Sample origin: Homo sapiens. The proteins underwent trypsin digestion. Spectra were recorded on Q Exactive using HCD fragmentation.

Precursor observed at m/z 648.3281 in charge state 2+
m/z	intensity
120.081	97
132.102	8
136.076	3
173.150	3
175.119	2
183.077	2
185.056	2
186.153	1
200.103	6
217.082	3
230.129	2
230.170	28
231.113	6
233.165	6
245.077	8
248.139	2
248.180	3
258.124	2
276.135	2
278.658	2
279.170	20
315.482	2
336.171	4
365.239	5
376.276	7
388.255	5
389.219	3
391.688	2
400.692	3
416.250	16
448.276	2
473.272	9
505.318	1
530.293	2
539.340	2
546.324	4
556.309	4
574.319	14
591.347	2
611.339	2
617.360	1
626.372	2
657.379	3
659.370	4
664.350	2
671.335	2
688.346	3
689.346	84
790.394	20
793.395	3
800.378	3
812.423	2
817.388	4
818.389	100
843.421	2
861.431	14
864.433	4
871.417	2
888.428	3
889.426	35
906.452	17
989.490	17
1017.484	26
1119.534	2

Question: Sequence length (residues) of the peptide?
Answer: 9 amino acid residues.

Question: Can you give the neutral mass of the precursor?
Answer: Applying (m/z − 1.00728) × 2 yields 1294.642 Da.

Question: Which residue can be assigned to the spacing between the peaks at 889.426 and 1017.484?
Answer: The spacing of 128.058 matches glutamine (Q), whose residue mass is 128.059.

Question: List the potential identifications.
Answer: [+229.1629]-WGTDEAQFI
Match confidence: 0.99

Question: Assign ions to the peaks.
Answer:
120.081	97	F immonium
132.102	8	y1
136.076	3	unassigned
173.150	3	unassigned
175.119	2	unassigned
183.077	2	unassigned
185.056	2	unassigned
186.153	1	unassigned
200.103	6	internal-AQ
217.082	3	internal-TD
230.129	2	unassigned
230.170	28	cleaved tag
231.113	6	unassigned
233.165	6	unassigned
245.077	8	internal-DE
248.139	2	internal-QF-CO
248.180	3	unassigned
258.124	2	unassigned
276.135	2	internal-QF
278.658	2	unassigned
279.170	20	y2
315.482	2	unassigned
336.171	4	unassigned
365.239	5	unassigned
376.276	7	unassigned
388.255	5	a1
389.219	3	y3-H2O
391.688	2	unassigned
400.692	3	unassigned
416.250	16	b1
448.276	2	unassigned
473.272	9	b2
505.318	1	unassigned
530.293	2	unassigned
539.340	2	unassigned
546.324	4	a3
556.309	4	b3-H2O
574.319	14	b3
591.347	2	unassigned
611.339	2	unassigned
617.360	1	unassigned
626.372	2	unassigned
657.379	3	unassigned
659.370	4	unassigned
664.350	2	unassigned
671.335	2	b4-H2O
688.346	3	unassigned
689.346	84	b4
790.394	20	a5
793.395	3	unassigned
800.378	3	b5-H2O
812.423	2	unassigned
817.388	4	unassigned
818.389	100	b5
843.421	2	unassigned
861.431	14	a6
864.433	4	unassigned
871.417	2	b6-H2O
888.428	3	unassigned
889.426	35	b6
906.452	17	unassigned
989.490	17	a7
1017.484	26	b7
1119.534	2	unassigned

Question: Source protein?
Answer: Annexin A6 (ANXA6, P08133), residues 192 to 200.